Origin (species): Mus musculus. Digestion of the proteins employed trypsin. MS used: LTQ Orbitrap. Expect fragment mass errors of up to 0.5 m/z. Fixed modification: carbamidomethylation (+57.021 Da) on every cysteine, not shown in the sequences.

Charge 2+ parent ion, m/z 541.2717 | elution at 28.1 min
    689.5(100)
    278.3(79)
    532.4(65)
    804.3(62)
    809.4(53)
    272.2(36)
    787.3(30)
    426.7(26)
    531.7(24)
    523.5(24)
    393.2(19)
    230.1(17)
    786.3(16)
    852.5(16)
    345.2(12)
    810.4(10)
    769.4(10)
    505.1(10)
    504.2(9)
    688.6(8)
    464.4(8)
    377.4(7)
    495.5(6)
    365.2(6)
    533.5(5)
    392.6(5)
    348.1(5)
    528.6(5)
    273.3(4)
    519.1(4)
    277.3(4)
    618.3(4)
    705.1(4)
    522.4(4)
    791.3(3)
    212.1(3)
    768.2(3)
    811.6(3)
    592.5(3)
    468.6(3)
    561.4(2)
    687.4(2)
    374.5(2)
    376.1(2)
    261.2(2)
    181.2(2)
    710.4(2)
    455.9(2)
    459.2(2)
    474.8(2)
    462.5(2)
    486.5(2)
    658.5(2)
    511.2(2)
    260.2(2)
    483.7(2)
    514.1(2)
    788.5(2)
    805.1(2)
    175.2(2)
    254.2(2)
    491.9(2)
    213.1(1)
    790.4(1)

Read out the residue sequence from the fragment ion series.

For the precursor at m/z 541.2717 in charge state 2+, the neutral mass is 1080.529 Da.

y ions read from the C-terminal end; the starting point is water plus a proton (19.018):
y(n) 181.2: +162.2 = a gap, not read here
y(n) 278.3: +97.1 = P
y(n) 377.4: +99.1 = V
y(n) 464.4: +87.0 = S
y(n) 592.5: +128.1 = K/Q
y(n) 689.5: +97.0 = P
y(n) 852.5: +163.0 = Y
The whole peptide (MH+) lies 229.0 above the last y ion, matching a gap that could be D + N, or K/Q + T

Starting from a proton (1.007), the b series reads from the N-terminus:
b2 230.1: +229.1 = a gap that could be D + N, or K/Q + T
b3 393.2: +163.1 = Y
b5 618.3: +225.1 = a gap that could be K/Q + P
b(n) 804.3: +186.0 = a gap that could be W, or A + D, or E + G, or S + V
Step from the last b ion to MH+ less water: 259.2 = a gap that could be C(+57.02) + V, or K/Q + M

Reading, N- to C-terminus: [229.1]YP(K/Q)SVP[162.2] (unresolved stretches are given as masses).

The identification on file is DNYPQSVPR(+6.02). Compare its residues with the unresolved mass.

DN accounts for the 229.1 gap (calc. 229.070).
R(+6.02) accounts for the 162.2 gap (calc. 162.121).
Calculated mass 1080.530 Da; observed 1080.529 Da.

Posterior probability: 99%
Assignments: 689.5: y6, 278.3: y2, 532.4: p-18^2, 804.3: b7, 787.3: b7-17, 426.7: y7^2, 393.2: b3, 230.1: b2, 852.5: y7, 345.2: y6^2, 464.4: y4, 377.4: y3, 365.2: a3, 618.3: b5, 212.1: b2-18, 592.5: y5, 687.4: b6-18, 376.1: b3-17, 181.2: y1, 805.1: b7 M+1